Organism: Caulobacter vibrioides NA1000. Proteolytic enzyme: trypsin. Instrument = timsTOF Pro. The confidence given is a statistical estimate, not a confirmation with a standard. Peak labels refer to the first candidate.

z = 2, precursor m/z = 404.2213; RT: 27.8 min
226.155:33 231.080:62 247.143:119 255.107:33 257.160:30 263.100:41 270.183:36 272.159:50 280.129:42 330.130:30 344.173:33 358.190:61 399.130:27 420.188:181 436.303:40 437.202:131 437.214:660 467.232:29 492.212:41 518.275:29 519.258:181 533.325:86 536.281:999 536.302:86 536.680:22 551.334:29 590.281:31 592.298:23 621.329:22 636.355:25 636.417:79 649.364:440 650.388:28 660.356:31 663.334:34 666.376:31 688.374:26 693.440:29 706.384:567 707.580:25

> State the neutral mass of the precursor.
The calculation (m/z − 1.00728) × 2 returns 806.428 Da.

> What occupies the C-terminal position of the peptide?
It is arginine (R).

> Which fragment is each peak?
y3 +FDR 437.214, y4 +V 536.281, y5 +L 649.364, y6 +G 706.384, b3 +TGL 272.159, y3-NH3 420.188, y4-H2O 518.275, y4-NH3 519.258, y6-H2O 688.374, VF internal 247.143, FD internal 263.100

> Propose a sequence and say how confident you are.
TGLVFDR
Reliability: 0.99
Not ruled out: none found

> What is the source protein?
Cysteine desulfhydrase/selenocysteine lyase (CCNA_02979, A0A0H3CDL2), residues 172 to 178.

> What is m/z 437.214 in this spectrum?
m/z 437.214: y3, the last 3 residues (FDR), charge 1+.

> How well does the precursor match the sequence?
Theoretical m/z = 404.2216, thus error = -0.7 ppm.

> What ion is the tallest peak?
Peak m/z 536.281 -> y4: the last 4 residues (VFDR), charge 1+.